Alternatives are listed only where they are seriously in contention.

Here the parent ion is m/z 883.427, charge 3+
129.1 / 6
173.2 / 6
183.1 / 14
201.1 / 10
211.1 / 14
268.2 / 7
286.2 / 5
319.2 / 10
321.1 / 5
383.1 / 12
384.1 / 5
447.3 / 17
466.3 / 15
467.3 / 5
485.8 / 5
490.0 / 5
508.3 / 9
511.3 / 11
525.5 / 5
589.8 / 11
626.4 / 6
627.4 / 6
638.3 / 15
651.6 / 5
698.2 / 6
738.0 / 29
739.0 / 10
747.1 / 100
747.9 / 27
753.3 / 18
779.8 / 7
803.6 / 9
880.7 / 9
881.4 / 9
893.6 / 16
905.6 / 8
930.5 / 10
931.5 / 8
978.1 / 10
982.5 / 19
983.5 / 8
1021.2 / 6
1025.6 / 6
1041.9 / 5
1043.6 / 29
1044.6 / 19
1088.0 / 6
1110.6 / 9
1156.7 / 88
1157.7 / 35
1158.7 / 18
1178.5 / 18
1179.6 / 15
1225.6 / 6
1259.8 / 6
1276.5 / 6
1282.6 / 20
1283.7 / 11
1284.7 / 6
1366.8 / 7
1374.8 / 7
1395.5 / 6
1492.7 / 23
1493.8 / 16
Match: EVIMRADDLLPLGDQTQDGDFGSR (0.99)
Modifications: none; Chemical formula: C111H178N32O41S; Theoretical neutral mass: 2647.2548 Da; Explained intensity: 62%; Cleavages seen: 13 of 23; Protein: U4/U6.U5 tri-snRNP-associated protein 1 (Sart1, Q9Z315); Residues: 415-438; Organism: Mus musculus; Order not shown by the fragments: E1-D8, G19-D20, G22-R24
Identified fragments: 201.1 is a(2), 211.1 is b(2)-H2O, 319.2 is y(3), 466.3 is y(4), 467.3 is y(4) isotope, 627.4 is b(11)++, 638.3 is y(6), 738.0 is y(14)-H2O++, 747.1 is y(14)++, 753.3 is y(7), 803.6 is y(15)++, 881.4 is y(8), 930.5 is b(8), 982.5 is y(9), 983.5 is y(9) isotope, 1043.6 is b(9), 1044.6 is b(9) isotope, 1110.6 is y(10), 1156.7 is b(10), 1157.7 is b(10) isotope, 1225.6 is y(11), 1282.6 is y(12), 1283.7 is y(12) isotope, 1366.8 is b(12), 1395.5 is y(13), 1492.7 is y(14), 1493.8 is y(14) isotope

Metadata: Source organism: Mus musculus. Conditions of this sample: strain: Swiss; material: brain synaptic membrane fraction; time: postnatal day 15; extract: immunoprecipitation, on-bead tryptic digest. Proteolytic enzyme: trypsin. How were the spectra acquired? On Orbitrap Fusion Lumos, using HCD. Fragment masses are of low resolution, good to about 0.5 m/z.